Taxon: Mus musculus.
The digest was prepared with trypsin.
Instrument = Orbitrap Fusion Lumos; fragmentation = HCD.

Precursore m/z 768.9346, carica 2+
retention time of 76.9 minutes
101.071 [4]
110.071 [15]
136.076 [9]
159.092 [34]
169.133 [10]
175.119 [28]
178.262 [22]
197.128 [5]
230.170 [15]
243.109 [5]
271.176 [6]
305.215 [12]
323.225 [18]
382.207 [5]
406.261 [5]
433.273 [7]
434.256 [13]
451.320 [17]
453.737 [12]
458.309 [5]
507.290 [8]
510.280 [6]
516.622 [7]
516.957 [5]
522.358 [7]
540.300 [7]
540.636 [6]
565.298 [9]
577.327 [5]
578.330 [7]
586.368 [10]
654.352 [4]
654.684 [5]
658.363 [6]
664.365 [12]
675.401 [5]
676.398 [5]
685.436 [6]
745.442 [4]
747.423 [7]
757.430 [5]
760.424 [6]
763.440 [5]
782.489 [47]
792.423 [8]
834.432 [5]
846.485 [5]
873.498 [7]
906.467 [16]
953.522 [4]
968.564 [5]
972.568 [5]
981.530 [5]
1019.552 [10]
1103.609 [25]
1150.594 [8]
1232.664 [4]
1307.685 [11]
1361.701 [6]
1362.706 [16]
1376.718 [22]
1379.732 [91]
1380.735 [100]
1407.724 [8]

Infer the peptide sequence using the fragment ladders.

The 2+ precursor ion, m/z 768.9346, has neutral mass 1535.855 Da.

y fragments, read from the C-terminus, starting with one water and one proton (19.018):
y1 175.119: +156.101 = R
y ion 745.442: +570.323 = a gap that this step does not resolve
y ion 873.498: +128.056 = Q
y ion 972.568: +99.070 = V
y ion 1103.609: +131.041 = M
Beyond the last y ion, up to the whole peptide (MH+): 433.25 = E with the terminal +304.21

The b series goes from the N-terminus, and its starting value is a proton (1.007):
b1 434.256: +433.249 = E with the terminal +304.21
b2 565.298: +131.042 = M
b3 664.365: +99.067 = V
b4 792.423: +128.058 = Q
b5 906.467: +114.044 = N
b6 1019.552: +113.085 = L/I
b7 1150.594: +131.042 = M
Subtracting water and the last b ion from MH+: 368.26 = a gap that this step does not resolve

Across the two ladders, b 1150.594 to the complement of y 175.119: 212.16 = a gap that could be L/I + V

From these steps alone: (tmtpro)-EMVQNLM(212.16 Da)R. Read L as L or I.

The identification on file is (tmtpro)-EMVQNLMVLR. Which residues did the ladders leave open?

- VL: calculated 212.152, observed 212.16
Calculated mass 1535.849 Da; observed 1535.855 Da.

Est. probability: 99%
Peaks accounted for: Q immonium at 101.071, y1 at 175.119, y2-17 at 271.176, whole tag at 305.215, a1 at 406.261, b1 at 434.256, b2 at 565.298, b3 at 664.365, y6 at 745.442, p-17^2 at 760.424, b4 at 792.423, y7 at 873.498, b5 at 906.467, y8 at 972.568, b6 at 1019.552, y9 at 1103.609, b7 at 1150.594